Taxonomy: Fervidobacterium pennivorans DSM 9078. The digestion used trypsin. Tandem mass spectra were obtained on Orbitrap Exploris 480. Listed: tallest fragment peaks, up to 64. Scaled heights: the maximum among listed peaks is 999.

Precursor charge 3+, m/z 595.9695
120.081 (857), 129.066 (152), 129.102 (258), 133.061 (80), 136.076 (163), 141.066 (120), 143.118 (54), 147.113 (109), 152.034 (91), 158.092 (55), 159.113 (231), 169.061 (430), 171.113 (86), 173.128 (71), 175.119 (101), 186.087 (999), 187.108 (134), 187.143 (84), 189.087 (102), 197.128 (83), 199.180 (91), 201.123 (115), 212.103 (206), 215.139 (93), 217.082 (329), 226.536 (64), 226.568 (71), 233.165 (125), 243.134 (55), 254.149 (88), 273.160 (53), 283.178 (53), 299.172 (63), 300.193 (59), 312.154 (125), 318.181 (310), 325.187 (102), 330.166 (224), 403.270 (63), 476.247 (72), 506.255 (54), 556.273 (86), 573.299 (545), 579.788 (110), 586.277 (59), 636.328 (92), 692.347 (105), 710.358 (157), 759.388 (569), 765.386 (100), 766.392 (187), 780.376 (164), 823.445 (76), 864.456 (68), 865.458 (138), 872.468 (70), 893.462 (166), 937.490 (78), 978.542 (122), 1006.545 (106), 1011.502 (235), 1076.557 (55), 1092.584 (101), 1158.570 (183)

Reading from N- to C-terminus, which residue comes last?
Asparagine, symbol N.

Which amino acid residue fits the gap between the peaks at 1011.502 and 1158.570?
The separation is 147.068, consistent with phenylalanine (F) at residue mass 147.068.

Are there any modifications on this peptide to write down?
No, there is none to report.

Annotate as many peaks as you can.
  133.061 y1+ +N
  476.247 y5+
  573.299 y6+ +P
  710.358 y7+ +H
  823.445 y8+ +I
  1011.502 y10+ +GM
  506.255 y10++
  1158.570 y11+ +F
  579.788 y11++
  636.328 y12++ +L
  186.087 b2+ +GQ
  299.172 b3+ +I
  217.082 y2-NH3+
  556.273 y6-NH3+
  692.347 y7-H2O+
  169.061 b2-NH3+
  158.092 a2+
  173.128 internal IS-CO
  201.123 internal IS
  215.139 internal EL-CO
  243.134 internal EL
  283.178 internal PGK
  312.154 internal ISE-H2O
  318.181 internal LFG
  330.166 internal ISE
  120.081 imm. F

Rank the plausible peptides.
- GQISELFGMIHPGKGTN	almost certain

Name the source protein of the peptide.
Peroxiredoxin (Ferpe_1805, H9UEB5), residues 103 to 119.

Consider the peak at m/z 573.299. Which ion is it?
The ion observed at m/z 573.299 is y6+. It represents the last 6 residues (PGKGTN), charge 1+.

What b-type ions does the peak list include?
b2 and b3.

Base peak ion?
The signal at m/z 186.087 is annotated b2+: the first 2 residues (GQ), charge 1+.